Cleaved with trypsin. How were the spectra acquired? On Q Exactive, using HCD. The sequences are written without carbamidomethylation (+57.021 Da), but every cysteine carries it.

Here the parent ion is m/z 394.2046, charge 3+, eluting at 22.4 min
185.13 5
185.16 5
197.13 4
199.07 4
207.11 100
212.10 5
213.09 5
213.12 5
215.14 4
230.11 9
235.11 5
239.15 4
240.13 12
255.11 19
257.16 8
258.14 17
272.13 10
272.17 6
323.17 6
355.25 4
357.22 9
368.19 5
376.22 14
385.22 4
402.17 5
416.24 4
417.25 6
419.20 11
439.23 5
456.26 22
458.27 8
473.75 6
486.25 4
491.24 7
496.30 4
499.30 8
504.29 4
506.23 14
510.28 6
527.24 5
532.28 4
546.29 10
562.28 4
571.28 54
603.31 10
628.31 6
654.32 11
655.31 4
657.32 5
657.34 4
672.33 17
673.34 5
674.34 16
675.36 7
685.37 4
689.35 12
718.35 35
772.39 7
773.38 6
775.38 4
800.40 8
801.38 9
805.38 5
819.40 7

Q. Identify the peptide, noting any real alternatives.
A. SFDRIADTQK, probability 0.99

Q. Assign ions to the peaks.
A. 207.11 a2, 456.26 DRIA internal, 258.14 y2-NH3, 506.23 b4, 376.22 y3, 419.20 FDR internal, 257.16 y2-H2O, 675.36 y6, 491.24 y4, 473.75 y8^2+, 235.11 b2, 805.38 b7, 562.28 y5, 416.24 y7^2+, 385.22 DRI internal

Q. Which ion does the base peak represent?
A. The peak at m/z 207.11 is assigned to a2, which represents the first 2 residues (SF), charge 1+, minus CO.

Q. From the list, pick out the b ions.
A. b2, b4 and b7.